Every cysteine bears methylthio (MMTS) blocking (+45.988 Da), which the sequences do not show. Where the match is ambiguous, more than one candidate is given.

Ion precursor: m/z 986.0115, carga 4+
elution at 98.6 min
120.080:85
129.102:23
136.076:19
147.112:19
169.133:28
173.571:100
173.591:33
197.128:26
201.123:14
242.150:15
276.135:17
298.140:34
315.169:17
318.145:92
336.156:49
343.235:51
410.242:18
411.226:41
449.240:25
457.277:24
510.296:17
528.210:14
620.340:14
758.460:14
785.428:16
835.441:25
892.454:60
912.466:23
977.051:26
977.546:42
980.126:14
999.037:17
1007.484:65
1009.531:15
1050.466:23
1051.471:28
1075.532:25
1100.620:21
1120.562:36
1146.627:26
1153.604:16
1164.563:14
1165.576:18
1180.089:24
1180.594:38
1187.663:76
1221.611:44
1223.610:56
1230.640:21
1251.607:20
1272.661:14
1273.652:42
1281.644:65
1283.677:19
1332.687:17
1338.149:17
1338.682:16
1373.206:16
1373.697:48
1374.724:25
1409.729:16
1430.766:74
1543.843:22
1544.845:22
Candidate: STFLPVLSSVQNLAHPPEVVLTDFQTLDGSQYNPVK 0.90
Mods: none
Theoretical neutral mass: 3940.0258 Da
Cleavages seen: 10 of 35
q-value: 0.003
Protein match: Bifunctional coenzyme A synthase (Coasy, Q9DBL7)
Position in protein: 94-129
Observed mass: 3940.017 Da
Order not fixed by the main ion series: S1-F3, P5-Q25, G29-Q31, P34-V35
What each peak is: 147.112 y(1), 343.235 y(3), 457.277 y(4), 620.340 y(5), 892.454 y(8), 1007.484 y(9), 1120.562 y(10), 1221.611 y(11), 336.156 b(3), 449.240 b(4), 129.102 y(1)-H2O, 1165.576 y(21)-NH3 2+, 318.145 b(3)-H2O, 315.169 int SVQ, 120.080 immonium F, 136.076 immonium Y

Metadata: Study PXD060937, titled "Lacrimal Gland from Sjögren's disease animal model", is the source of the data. Biological source: Mus musculus. Protease for the digest: trypsin. These are HCD spectra acquired on Orbitrap Fusion ETD.